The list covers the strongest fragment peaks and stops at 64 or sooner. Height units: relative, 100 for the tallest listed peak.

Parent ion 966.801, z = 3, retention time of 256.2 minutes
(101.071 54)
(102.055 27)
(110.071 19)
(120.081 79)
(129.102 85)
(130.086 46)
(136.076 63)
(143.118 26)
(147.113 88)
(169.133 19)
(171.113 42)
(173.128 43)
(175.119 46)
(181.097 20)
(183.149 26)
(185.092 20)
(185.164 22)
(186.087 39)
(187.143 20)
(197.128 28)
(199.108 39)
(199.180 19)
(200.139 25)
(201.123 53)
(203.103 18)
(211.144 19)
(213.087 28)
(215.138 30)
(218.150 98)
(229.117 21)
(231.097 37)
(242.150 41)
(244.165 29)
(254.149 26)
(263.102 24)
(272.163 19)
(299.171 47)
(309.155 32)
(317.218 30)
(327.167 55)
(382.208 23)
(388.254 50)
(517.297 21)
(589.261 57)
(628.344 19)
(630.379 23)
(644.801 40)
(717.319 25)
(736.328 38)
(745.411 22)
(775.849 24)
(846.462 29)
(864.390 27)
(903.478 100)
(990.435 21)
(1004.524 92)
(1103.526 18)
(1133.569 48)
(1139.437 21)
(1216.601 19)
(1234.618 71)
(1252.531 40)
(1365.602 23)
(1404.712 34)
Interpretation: FDPTQFQDC[Carbamidomethyl]IIQGLTETGTDLEAVAK selected as M+1 (prob. 0.90)
Modified residues: carbamidomethylation on C9
Elemental formula: C126H197N31O45S
Theoretical neutral mass: 2896.3801 Da
Cleavages seen: 20 of 25
Organism: Homo sapiens
Precursor neutral mass: 2897.381 Da (M+1 peak)
Order not fixed by the main ion series: F1-D2, P3-Q5, D8-C9, G13-L14
Interpreted peaks: 101.071 -> Q immonium, 102.055 -> E immonium, 120.081 -> F immonium, 129.102 -> y1-H2O, 130.086 -> y1-NH3, 143.118 -> int GL-CO, 147.113 -> y1, 171.113 -> int GL, 181.097 -> int PT-H2O, 185.092 -> int DP-CO, 186.087 -> int QG, 187.143 -> int LT-CO, 197.128 -> int LT-H2O, 199.108 -> int PT, 200.139 -> y2-H2O, 201.123 -> y2-NH3, 203.103 -> int TE-CO, 213.087 -> int DP, 215.138 -> int LT, 218.150 -> y2, 229.117 -> int DL, 231.097 -> int TE, 242.150 -> int IQ, 263.102 -> b2, 299.171 -> int IQG, 309.155 -> int PTQ-H2O, 317.218 -> y3, 327.167 -> int PTQ, 388.254 -> y4, 517.297 -> y5, 589.261 -> b5, 630.379 -> y6, 717.319 -> int PTQFQD, 736.328 -> b6, 745.411 -> y7, 846.462 -> y8, 864.390 -> b7, 903.478 -> y9, 1004.524 -> y10, 1133.569 -> y11, 1139.437 -> b9, 1216.601 -> y12-H2O, 1234.618 -> y12, 1252.531 -> b10, 1365.602 -> b11, 1404.712 -> y14

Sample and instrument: The biological source of the sample is Homo sapiens. Recorded for this sample: material: cell line; strain: TYKNUCP. For digestion, trypsin was used. Fragmentation = HCD.